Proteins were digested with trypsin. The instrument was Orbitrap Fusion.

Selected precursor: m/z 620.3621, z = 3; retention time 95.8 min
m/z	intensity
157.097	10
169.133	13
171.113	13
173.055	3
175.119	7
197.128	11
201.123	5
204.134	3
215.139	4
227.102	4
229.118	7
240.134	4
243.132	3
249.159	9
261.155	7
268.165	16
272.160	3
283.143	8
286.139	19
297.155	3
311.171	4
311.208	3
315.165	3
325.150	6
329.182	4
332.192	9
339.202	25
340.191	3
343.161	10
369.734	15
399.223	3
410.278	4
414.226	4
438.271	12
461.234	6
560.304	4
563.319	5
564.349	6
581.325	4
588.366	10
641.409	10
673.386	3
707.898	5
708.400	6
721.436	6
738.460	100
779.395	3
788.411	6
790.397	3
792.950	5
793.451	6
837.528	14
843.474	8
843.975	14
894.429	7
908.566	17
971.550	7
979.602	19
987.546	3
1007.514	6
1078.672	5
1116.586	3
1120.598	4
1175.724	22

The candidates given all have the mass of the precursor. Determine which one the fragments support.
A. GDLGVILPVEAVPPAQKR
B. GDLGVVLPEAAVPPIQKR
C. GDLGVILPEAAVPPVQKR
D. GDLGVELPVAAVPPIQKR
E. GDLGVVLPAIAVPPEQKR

Option D.

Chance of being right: 99%
Fragment ions: y1 175.119 | y5 641.409 | y6 738.460 | y6^2+ 369.734 | y7 837.528 | y8 908.566 | y9 979.602 | y10 1078.672 | y11 1175.724 | y11^2+ 588.366 | b2 173.055 | b3 286.139 | b4 343.161 | y6-17 721.436 | b4-18 325.150 | a4 315.165 | internal GV 157.097 | internal PV-28 169.133 | internal LG 171.113 | internal PV 197.128 | internal DL-28 201.123 | internal EL-28 215.139 | internal DL 229.118 | internal EL 243.132 | internal PVA 268.165 | internal PIQ 339.202 | internal LGVE 399.223 | internal PVAAV 438.271 | internal PPIQK 564.349